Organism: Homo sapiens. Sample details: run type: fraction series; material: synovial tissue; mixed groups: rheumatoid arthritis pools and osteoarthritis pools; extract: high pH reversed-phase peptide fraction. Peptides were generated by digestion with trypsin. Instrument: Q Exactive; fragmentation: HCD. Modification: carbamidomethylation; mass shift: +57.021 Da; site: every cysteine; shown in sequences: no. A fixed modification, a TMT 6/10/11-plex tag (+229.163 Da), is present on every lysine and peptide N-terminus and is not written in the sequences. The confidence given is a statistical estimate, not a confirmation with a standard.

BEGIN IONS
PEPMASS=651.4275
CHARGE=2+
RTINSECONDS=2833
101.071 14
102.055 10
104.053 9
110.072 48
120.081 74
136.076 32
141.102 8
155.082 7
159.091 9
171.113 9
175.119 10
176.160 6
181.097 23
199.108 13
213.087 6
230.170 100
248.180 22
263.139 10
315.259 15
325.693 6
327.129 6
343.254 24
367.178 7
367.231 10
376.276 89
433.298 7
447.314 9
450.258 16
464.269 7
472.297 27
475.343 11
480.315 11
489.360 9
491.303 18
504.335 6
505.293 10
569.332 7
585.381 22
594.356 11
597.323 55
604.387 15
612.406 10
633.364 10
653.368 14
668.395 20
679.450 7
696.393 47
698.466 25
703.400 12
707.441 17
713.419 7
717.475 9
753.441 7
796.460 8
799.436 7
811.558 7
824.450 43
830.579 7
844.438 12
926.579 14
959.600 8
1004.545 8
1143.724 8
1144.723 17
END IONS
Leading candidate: LELLIDK
P(correct): 99%
Modifications: only the fixed ones
Calculated monoisotopic mass: 1300.8372 Da
Precursor error: +2.5 ppm
Bond coverage: 6 of 6
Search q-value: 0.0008
Species: Homo sapiens
Peak identities: [(102.055, "Imm-E"), (230.170, "tag ion"), (315.259, "a1"), (343.254, "b1"), (376.276, "y1"), (472.297, "b2"), (491.303, "y2"), (585.381, "b3"), (604.387, "y3"), (698.466, "b4"), (717.475, "y4"), (811.558, "b5"), (926.579, "b6"), (959.600, "y6")]